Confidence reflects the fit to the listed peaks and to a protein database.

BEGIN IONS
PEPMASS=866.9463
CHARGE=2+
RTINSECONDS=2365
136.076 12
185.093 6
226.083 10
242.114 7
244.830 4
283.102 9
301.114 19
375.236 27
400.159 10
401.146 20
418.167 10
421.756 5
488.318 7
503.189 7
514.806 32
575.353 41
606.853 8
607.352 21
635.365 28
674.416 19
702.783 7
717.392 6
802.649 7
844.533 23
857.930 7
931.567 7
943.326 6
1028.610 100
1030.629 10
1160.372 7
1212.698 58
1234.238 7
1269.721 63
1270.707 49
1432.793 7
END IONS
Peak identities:
ion	m/z
y3+ +TVR	375.236
y4+ +I	488.318
y5+ +S	575.353
y6+ +V	674.416
y8+ +GL	844.533
y9+ +S	931.567
y10+ +P	1028.610
y10++	514.806
y12+ +PS	1212.698
y12++	606.853
y13+ +G	1269.721
y13++	635.365
y14+ +Y	1432.793
b3+ +ENG	301.114
b2-H2O+	226.083
b3-H2O+	283.102
b5-H2O+	503.189
precursor-H2O++	857.930
int(PS)	185.093
int(GPS)	242.114
imm. Y	136.076
Best match: ENGYGPSPSGLVSITVR (confident, 99%)
Modified residues: none; Calculated mass: 1731.8792 Da; Precursor mass error: -0.6 ppm; Backbone bonds with an ion: 10 of 16; Measured neutral mass: 1731.878 Da; Stretches of unproven order: E1-G3, P6-S7, G10-L11, T15-R17

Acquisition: Sample source (organism): Homo sapiens. Fragmented by HCD.